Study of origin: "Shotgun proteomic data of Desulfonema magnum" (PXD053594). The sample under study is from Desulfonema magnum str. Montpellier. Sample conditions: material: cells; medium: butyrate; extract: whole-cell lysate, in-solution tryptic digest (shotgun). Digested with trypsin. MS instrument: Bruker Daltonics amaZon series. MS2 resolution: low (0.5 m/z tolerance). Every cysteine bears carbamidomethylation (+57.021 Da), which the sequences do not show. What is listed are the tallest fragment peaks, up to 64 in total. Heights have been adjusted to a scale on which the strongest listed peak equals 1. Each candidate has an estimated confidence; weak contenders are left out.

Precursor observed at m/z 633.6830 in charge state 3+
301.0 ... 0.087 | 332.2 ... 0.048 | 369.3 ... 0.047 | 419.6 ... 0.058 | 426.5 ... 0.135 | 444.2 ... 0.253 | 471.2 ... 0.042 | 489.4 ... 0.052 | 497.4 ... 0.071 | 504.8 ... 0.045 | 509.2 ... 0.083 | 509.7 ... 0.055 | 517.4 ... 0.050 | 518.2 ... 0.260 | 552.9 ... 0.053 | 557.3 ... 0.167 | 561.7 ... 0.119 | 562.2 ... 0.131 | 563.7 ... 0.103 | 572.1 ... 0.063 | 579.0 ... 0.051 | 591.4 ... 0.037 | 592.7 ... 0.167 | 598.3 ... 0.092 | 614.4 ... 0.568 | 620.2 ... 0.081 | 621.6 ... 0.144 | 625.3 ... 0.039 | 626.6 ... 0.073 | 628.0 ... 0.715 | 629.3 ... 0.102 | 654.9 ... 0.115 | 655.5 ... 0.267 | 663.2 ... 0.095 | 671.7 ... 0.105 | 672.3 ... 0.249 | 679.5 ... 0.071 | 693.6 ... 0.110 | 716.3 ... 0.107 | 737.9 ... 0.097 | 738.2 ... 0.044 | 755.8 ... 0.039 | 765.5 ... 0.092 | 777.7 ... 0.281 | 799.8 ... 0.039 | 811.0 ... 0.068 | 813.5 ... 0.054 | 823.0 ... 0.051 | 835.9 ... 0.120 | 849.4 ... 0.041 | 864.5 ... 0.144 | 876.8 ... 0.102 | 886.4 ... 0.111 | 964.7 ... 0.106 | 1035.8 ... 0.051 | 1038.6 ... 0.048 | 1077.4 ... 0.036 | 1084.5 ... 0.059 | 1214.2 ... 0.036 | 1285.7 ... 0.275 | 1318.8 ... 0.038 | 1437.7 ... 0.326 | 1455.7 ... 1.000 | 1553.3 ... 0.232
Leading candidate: VGVAGAHSGDLASYGLPTVK
Reliability: high, 99%
Theoretical neutral mass: 1897.9898 Da
Precursor mass error: +19.7 ppm
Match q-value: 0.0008
From protein: Amino acid ABC transporter, substrate-binding protein (dnm_011280, A0A975GKZ2)
Position in protein: 35-54
Order not shown by the fragments: V1-S8, G9-D10, P17-V19
Annotated peaks: 426.5 b10++, 444.2 y4, 509.2 b12-H2O++, 518.2 b12++, 552.9 b13-H2O++, 557.3 y5, 562.2 b13++, 614.4 y6, 628.0 prec-H2O+++, 672.3 b15++, 679.5 b8, 813.5 y17-H2O++, 864.5 y8, 876.8 b19++, 964.7 b11, 1035.8 b12, 1285.7 b14, 1437.7 b16-H2O, 1455.7 b16